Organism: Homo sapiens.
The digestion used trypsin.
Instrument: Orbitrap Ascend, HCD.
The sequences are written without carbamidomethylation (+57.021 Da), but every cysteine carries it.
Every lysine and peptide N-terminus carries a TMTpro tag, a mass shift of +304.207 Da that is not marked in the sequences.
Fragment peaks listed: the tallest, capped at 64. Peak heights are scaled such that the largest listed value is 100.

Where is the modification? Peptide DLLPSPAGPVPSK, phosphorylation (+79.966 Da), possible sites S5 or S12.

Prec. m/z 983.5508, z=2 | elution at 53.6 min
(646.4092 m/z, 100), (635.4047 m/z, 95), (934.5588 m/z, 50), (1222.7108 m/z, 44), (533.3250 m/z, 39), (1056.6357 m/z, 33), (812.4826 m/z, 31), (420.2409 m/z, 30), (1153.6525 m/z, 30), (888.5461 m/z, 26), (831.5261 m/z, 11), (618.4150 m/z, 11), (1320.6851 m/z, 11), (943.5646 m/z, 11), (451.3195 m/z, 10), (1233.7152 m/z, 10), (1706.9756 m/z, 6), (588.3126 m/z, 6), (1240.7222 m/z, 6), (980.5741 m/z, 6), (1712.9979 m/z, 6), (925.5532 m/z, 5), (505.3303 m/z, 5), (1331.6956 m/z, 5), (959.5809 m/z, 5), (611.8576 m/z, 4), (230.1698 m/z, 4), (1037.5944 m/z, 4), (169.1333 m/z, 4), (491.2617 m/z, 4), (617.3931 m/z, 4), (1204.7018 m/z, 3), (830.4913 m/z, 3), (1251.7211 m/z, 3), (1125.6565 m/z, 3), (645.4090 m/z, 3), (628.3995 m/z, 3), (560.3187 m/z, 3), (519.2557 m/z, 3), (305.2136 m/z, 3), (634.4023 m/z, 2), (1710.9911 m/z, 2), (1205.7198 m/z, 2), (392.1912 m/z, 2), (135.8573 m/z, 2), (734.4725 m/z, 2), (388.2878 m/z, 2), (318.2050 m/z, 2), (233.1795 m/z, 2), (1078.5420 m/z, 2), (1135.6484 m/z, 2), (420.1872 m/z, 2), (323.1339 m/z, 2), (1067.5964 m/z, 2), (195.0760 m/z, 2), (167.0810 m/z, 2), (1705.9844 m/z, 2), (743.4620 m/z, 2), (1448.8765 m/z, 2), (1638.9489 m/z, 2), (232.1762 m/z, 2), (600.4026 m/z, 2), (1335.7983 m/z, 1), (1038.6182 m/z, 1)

On the basis of y3 at 635.4047, y6 at 888.5461 and y8 at 1056.6357, the site that fits is S5, not S12. The site of modification is S5; the peptide is DLLPS(ph)PAGPVPSK.

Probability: 99%
Fragment assignments: 305.2136 whole tag, 420.2409 b1, 451.3195 y1, 505.3303 a2, 533.3250 b2, 611.8576 y10-H3PO4^2, 617.3931 y3-H2O, 618.4150 a3, 628.3995 b3-H2O, 635.4047 y3, 646.4092 b3, 734.4725 y4, 743.4620 b4, 812.4826 b5-H3PO4, 831.5261 y5, 888.5461 y6, 934.5588 p-H3PO4^2, 959.5809 y7, 980.5741 b7-H3PO4, 1037.5944 b8-H3PO4, 1038.6182 y8-H2O, 1056.6357 y8, 1078.5420 b7, 1125.6565 y9-H3PO4, 1222.7108 y10-H3PO4, 1233.7152 b10-H3PO4, 1320.6851 y10, 1331.6956 b10, 1335.7983 y11-H3PO4, 1448.8765 y12-H3PO4